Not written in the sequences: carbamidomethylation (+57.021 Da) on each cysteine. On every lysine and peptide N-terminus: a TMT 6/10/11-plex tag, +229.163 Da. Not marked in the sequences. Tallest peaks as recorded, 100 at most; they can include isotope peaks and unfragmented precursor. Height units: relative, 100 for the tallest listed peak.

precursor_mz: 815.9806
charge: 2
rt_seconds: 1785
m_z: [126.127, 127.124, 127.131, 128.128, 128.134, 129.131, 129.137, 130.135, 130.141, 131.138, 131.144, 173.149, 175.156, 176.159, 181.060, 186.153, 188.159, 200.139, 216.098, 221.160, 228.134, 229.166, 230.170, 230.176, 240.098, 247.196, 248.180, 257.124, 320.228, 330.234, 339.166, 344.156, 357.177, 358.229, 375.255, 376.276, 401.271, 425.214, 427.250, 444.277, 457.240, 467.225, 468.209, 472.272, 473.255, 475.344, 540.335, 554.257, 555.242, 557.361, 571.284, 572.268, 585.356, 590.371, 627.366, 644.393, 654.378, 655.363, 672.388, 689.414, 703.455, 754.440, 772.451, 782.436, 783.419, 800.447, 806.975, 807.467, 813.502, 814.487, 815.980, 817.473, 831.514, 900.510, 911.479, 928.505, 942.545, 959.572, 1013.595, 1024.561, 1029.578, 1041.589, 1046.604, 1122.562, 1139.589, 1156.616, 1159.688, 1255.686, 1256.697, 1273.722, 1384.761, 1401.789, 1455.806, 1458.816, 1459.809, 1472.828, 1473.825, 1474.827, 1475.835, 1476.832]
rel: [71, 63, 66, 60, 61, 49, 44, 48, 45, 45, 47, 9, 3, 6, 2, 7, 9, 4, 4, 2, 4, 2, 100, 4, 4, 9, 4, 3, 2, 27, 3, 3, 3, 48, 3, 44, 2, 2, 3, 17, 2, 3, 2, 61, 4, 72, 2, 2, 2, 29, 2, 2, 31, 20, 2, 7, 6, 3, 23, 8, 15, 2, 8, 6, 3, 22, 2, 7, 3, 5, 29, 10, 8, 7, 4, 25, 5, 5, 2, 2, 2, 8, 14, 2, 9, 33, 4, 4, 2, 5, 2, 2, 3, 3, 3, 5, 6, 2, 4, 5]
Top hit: QNLSQQLDVK [0.99]
Elemental formula: C65[13C]8H125N17[15N]2O22 | Monoisotopic mass: 1629.9456 Da | Share of listed intensity explained: 90% | Backbone bonds with an ion: 9 of 9 | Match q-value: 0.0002 | Organism: Rattus norvegicus | Precursor neutral mass: 1629.947 Da | Order not shown by the fragments: none
Ions assigned: 376.276 = y1, 475.344 = y2, 590.371 = y3, 703.455 = y4, 831.514 = y5, 959.572 = y6, 1046.604 = y7, 1159.688 = y8, 1273.722 = y9, 358.229 = b1, 472.272 = b2, 585.356 = b3, 672.388 = b4, 800.447 = b5, 928.505 = b6, 1041.589 = b7, 1156.616 = b8, 1255.686 = b9, 813.502 = y5-H2O, 942.545 = y6-NH3, 1029.578 = y7-NH3, 654.378 = b4-H2O, 655.363 = b4-NH3, 782.436 = b5-H2O, 783.419 = b5-NH3, 911.479 = b6-NH3, 1024.561 = b7-NH3, 1139.589 = b8-NH3, 330.234 = a1, 444.277 = a2, 557.361 = a3, 644.393 = a4, 772.451 = a5, 900.510 = a6, 1013.595 = a7, 806.975 = p-H2O 2+, 807.467 = p-NH3 2+, 815.980 = p 2+, 200.139 = internal NL-CO, 216.098 = internal SQ, 228.134 = internal NL, 257.124 = internal QQ, 344.156 = internal SQQ, 357.177 = internal QLD, 457.240 = internal LSQQ, 230.170 = intact tag, 126.127 = reporter, 127.124 = reporter, 127.131 = reporter, 128.128 = reporter, 128.134 = reporter, 129.131 = reporter, 129.137 = reporter, 130.135 = reporter, 130.141 = reporter, 131.138 = reporter, 131.144 = reporter, 1256.697 = b9 isotope

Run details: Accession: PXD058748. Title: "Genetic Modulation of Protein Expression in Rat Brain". The sample derives from Rattus norvegicus. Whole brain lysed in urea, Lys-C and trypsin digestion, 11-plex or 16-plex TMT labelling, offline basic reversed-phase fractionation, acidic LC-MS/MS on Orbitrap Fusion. Conditions of this sample: material: whole brain. Cleavage enzyme: trypsin. Fragmentation was carried out by HCD, with Orbitrap Fusion as the instrument.